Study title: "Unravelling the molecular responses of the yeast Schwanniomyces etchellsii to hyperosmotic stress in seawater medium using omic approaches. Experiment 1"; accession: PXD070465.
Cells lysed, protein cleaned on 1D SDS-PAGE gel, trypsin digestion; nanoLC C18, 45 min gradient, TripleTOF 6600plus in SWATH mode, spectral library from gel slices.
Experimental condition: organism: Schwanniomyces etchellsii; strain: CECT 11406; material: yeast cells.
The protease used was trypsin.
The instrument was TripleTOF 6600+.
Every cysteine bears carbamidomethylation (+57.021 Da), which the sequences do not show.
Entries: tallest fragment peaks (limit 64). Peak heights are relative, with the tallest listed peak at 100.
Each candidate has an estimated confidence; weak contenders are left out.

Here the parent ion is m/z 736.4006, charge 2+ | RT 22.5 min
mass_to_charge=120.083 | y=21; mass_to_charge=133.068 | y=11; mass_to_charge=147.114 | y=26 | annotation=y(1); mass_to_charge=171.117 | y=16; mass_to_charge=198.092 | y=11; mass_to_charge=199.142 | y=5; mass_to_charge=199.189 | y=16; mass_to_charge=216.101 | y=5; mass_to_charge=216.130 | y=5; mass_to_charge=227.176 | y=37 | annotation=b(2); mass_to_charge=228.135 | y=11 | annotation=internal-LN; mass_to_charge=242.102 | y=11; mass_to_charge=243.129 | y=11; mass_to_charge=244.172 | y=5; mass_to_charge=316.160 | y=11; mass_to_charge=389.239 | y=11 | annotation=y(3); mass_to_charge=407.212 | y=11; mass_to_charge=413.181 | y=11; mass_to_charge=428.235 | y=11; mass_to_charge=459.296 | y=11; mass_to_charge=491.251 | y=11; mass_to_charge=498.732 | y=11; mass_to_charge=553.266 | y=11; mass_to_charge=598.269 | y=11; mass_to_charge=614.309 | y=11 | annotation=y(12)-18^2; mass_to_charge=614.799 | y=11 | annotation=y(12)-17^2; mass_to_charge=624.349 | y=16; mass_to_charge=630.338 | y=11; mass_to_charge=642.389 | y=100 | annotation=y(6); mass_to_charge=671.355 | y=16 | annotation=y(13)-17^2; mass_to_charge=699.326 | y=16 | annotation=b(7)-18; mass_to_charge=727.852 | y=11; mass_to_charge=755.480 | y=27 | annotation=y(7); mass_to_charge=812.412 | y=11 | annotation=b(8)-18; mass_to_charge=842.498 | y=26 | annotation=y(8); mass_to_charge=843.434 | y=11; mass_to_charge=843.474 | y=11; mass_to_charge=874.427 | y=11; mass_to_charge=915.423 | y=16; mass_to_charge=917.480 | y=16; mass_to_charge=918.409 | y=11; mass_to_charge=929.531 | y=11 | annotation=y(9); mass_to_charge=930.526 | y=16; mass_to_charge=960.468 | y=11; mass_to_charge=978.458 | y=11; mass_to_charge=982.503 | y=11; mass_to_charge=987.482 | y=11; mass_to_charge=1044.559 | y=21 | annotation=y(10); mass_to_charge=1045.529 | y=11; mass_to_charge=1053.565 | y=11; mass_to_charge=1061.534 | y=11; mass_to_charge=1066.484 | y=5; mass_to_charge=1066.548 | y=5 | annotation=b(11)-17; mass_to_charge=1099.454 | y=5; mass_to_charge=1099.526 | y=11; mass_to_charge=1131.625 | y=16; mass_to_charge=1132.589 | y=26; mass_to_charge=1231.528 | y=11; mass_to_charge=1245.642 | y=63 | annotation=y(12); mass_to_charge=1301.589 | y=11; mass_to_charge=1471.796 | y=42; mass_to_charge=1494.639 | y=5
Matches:
1. LLNSDSSIPGVELK: firm
PTMs: none | Elemental formula: C64H110N16O23 | Precursor error: -4.3 ppm | Order not fixed by the main ion series: N3-S4, P9-V11, E12-L13